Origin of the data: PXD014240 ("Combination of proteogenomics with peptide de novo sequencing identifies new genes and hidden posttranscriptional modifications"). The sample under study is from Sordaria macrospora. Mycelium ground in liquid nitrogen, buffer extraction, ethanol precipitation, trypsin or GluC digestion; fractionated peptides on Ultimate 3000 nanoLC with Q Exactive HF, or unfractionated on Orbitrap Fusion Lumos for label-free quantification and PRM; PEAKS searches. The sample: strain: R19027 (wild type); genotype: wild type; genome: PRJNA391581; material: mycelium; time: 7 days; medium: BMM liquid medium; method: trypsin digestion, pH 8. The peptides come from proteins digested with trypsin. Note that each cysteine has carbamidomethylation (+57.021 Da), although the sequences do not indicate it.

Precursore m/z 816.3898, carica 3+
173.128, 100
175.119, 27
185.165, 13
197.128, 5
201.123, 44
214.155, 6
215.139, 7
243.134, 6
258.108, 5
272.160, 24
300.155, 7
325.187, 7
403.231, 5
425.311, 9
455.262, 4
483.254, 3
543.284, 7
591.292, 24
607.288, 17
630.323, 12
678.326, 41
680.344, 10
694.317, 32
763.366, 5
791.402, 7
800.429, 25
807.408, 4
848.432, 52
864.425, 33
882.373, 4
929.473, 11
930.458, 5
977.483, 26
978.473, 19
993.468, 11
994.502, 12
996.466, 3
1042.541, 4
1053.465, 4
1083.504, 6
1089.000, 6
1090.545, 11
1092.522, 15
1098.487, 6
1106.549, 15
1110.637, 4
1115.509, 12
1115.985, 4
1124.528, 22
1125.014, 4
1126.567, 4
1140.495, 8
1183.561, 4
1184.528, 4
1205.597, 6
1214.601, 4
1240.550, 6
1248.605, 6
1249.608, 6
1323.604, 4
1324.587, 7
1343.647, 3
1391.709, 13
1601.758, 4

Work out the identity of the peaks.
y1 = 175.119 | y3 = 403.231 | y5 = 591.292 | y6 = 678.326 | y7 = 791.402 | y8 = 848.432 | y9 = 977.483 | y10 = 1090.545 | y12 = 1248.605 | b2 = 201.123 | b3 = 272.160 | b10 = 1098.487 | y21-NH3++ = 1115.509 | b4-H2O = 325.187 | a2 = 173.128 | TL-H2O internal = 197.128 | TL internal = 215.139 | EL internal = 243.134 | AAD internal = 258.108 | LEG internal = 300.155 | y12 13C = 1249.608

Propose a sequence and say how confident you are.
1. SIAADELM[Oxidation]HNTGTLEGLSGMLDR: fairly confident
2. SIAADELMHNTGTLEGLSGM[Oxidation]LDR: doubtful

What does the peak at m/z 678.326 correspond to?
The peak at m/z 678.326 comes from y6, that is, the last 6 residues (SGMLDR), charge 1+.

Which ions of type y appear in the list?
y1, y3, y5, y6, y7, y8, y9, y10 and y12.

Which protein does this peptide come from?
Serine aminopeptidase S33 domain-containing protein (SMACR_06635, A0A8S8ZP31), residues 191 to 213.